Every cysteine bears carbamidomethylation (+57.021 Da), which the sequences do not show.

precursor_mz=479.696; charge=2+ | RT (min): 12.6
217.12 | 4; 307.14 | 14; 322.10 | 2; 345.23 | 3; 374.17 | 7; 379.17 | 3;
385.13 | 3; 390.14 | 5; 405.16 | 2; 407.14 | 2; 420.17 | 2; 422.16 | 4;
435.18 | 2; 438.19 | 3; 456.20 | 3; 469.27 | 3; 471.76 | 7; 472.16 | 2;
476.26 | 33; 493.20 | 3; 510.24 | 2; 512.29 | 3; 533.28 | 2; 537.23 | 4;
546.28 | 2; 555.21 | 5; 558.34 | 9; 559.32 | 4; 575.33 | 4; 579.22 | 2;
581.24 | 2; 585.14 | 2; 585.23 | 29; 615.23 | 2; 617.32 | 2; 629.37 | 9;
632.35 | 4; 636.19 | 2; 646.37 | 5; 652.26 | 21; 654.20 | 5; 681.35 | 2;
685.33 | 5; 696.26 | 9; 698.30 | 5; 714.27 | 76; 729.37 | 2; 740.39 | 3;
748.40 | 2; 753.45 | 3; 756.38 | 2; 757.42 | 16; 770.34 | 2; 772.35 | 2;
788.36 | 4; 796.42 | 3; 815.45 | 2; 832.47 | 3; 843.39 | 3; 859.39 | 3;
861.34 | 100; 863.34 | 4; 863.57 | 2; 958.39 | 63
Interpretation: PFEYDCK
Estimated confidence: 0.99
Calculated monoisotopic mass: 957.3902 Da
Share of listed intensity explained: 60%
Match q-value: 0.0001
Organism: Periconia digitata
Measured neutral mass: 957.377 Da
Residues the ladder does not order: C6-K7
Ion assignments:
mz,ion
307.14,y2
422.16,y3
585.23,y4
714.27,y5
861.34,y6
374.17,b3
537.23,b4
652.26,b5
696.26,y5-18
958.39,precursor

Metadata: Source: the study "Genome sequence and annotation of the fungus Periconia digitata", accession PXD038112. Organism of origin: Periconia digitata. Digestion protease: trypsin. Instrument of acquisition: timsTOF Pro.